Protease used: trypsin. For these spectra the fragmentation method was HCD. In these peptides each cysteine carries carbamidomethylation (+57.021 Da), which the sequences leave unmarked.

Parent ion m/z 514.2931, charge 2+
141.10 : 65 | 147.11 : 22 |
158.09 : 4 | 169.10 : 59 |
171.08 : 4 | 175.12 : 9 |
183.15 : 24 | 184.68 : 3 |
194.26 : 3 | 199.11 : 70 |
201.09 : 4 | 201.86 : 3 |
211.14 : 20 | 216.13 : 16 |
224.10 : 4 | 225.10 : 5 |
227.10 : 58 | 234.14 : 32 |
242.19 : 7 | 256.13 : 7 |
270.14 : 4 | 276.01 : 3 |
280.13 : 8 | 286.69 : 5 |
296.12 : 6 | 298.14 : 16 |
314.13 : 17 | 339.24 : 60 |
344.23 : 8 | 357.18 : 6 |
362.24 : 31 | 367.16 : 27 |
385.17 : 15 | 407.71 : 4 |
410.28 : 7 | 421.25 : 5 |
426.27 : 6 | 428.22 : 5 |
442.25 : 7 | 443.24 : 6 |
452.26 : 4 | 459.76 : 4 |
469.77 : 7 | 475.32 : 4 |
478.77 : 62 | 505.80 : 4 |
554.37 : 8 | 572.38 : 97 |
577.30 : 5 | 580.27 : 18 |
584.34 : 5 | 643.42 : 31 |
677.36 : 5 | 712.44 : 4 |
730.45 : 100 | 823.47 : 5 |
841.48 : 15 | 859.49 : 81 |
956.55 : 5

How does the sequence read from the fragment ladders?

Precursor m/z = 514.2931, charge = 2+, neutral mass = 1026.572 Da.

y ladder, starting at 19.018 for water plus a proton, read from the C-terminus:
y1 147.11: +128.09 = K
y2 234.14: +87.03 = S
y3 362.24: +128.10 = K
y4 475.32: +113.08 = L/I
y5 572.38: +97.06 = P
y6 643.42: +71.04 = A
y7 730.45: +87.03 = S
y8 859.49: +129.04 = E
y9 956.55: +97.06 = P
The gap from the last y ion to the whole peptide (MH+) is 71.03, which corresponds to A

b ladder, starting at 1.007 for a proton, read from the N-terminus:
b2 169.10: +168.09 = maybe A + P; order not shown
b3 298.14: +129.04 = E
b4 385.17: +87.03 = S

The peptide in the match is APESAPLKSK, at 1026.571 Da by calculation. The ladders do not distinguish L from I.

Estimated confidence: 99%
Fragment matches: 730.45 (y7) | 572.38 (y5) | 859.49 (y8) | 199.11 (PE-CO internal) | 141.10 (a2) | 478.77 (y9^2) | 339.24 (PLK internal) | 169.10 (b2) | 227.10 (PE internal) | 234.14 (y2) | 362.24 (y3) | 643.42 (y6) | 367.16 (b4-H2O) | 183.15 (PL-CO internal) | 147.11 (y1) | 211.14 (PL internal) | 314.13 (PES internal) | 216.13 (y2-H2O) | 298.14 (b3) | 841.48 (y8-H2O) | 385.17 (b4) | 280.13 (b3-H2O) | 344.23 (y3-H2O) | 554.37 (y5-H2O) | 256.13 (SAP internal) | 410.28 (APLK internal) | 469.77 (y9-H2O^2) | 242.19 (LK internal) | 426.27 (PLKS internal) | 296.12 (PES-H2O internal) | 357.18 (a4) | 956.55 (y9) | 286.69 (y5^2) | 421.25 (y8-H2O^2) | 712.44 (y7-H2O) | 475.32 (y4) | 270.14 (a3)